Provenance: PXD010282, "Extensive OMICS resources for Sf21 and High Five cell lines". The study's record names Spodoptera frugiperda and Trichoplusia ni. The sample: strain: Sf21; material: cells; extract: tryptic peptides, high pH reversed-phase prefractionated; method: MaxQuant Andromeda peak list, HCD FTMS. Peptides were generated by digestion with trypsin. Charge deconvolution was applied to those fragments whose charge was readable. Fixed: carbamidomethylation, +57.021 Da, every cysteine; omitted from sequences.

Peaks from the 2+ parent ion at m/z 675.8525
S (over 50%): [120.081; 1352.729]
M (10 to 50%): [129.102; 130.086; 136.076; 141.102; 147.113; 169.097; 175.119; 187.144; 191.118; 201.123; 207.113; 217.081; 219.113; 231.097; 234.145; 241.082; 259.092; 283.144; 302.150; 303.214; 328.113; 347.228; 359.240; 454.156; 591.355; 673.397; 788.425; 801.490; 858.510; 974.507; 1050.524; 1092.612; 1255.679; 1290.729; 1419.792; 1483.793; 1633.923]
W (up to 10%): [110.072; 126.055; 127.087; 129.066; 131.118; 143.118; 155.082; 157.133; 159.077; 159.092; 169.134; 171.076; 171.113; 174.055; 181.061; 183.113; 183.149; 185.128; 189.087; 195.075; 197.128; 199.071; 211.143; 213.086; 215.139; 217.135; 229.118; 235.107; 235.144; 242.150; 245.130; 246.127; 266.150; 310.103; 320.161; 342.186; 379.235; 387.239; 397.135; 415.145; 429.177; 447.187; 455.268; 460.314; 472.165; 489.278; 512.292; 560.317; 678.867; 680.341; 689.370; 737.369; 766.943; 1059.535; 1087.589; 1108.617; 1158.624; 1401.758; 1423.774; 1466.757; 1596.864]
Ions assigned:
147.11 → y1 +K
234.15 → y2 +S
347.23 → y3 +I
460.31 → y4 +I
591.36 → y5 +M
801.49 → y7 +PI
858.51 → y8 +G
1092.61 → y10 +SF
259.09 → b2 +EE
129.10 → y1-18
130.09 → y1-17
241.08 → b2-18
328.11 → b3-18
231.10 → a2
302.15 → internal-FGP
342.19 → internal-PIM
455.27 → internal-PIMI
120.08 → imm F
Leading candidate: EESFGPIMIISK (confidence 0.99)
PTMs: none
Chemical formula: C61H99N13O19S
Mass error: +0.3 ppm
Intensity explained: 29%
Order taken from the database: S3-F4, P6-I7